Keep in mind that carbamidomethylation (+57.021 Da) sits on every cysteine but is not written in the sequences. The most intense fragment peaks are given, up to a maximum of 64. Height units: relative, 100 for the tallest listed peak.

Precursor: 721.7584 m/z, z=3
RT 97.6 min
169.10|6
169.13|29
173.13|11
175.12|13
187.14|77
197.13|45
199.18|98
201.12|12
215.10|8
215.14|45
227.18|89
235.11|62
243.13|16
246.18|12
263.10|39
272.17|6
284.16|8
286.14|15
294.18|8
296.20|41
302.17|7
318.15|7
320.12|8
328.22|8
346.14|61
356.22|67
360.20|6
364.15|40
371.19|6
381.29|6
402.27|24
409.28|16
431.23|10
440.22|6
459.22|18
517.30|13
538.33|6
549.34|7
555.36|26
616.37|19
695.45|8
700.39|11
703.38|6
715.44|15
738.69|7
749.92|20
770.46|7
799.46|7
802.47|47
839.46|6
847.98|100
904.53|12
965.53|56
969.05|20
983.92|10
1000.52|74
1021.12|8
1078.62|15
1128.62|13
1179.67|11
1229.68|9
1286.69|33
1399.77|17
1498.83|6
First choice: LLEIPVVLGTKPAEAAWLSR
Confidence: 99%
PTMs: none
Molecular formula: C101H167N25O27
Monoisotopic mass: 2162.2463 Da
Error: +3.3 ppm
Intensity explained: 55%
Bonds covered: 12 of 19
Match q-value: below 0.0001
Protein match: Peptidase, M61 (Glycyl aminopeptidase) family (MXAN_2577, Q1D977)
Protein positions: 545-564
Protein's organism: Myxococcus xanthus
Residues whose order the peaks leave open: P12-E14, A15-S19
Marked peaks: 169.10 PA internal, 169.13 PV-CO internal, 173.13 LS-CO internal, 175.12 y1+, 197.13 PV internal, 199.18 a2+, 201.12 LS internal, 215.14 LE-CO internal, 227.18 b2+, 243.13 LE internal, 296.20 PVV internal, 328.22 a3+, 356.22 b3+, 409.28 IPVV internal, 440.22 PAEAA internal, 700.39 y13++, 703.38 y6+, 749.92 y14++, 799.46 y15++, 839.46 y16-NH3++, 847.98 y16++, 904.53 y17++, 969.05 y18++, 1000.52 y9+, 1128.62 y10+, 1229.68 y11+, 1286.69 y12+, 1399.77 y13+, 1498.83 y14+

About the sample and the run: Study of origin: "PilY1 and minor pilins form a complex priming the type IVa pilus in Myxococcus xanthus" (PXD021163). Sample: Myxococcus xanthus DK 1622. Sample conditions: strain: DK1622 derivative. The sample was digested using trypsin. The data come from Q Exactive.